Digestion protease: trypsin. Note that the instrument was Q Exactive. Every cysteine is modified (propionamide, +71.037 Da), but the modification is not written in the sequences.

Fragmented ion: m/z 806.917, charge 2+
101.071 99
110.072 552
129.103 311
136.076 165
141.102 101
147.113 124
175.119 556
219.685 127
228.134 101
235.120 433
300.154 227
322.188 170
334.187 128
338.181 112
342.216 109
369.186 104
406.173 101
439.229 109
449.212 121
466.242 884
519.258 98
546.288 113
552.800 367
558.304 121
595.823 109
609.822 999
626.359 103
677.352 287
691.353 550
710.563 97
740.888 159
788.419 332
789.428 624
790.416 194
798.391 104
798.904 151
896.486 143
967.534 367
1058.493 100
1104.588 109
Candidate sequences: {"KGGVNVAAGAAAHNYVN": "high, 99%"}
PTMs: none
Theoretical neutral mass: 1611.8118 Da
Explained intensity: 40%
Backbone bonds with an ion: 9 of 16
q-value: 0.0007
Cleavage: one end was not made by the enzyme
Order not shown by the fragments: K1-V4, N5-V6, A8-A11
Assignments:
1058.493	y11
342.216	b4
626.359	b7
896.486	b11
967.534	b12
1104.588	b13
552.800	b13 2+
609.822	b14 2+
691.353	b15 2+
740.888	b16 2+
439.229	b5-NH3
798.391	precursor-NH3 2+
110.072	H immonium
136.076	Y immonium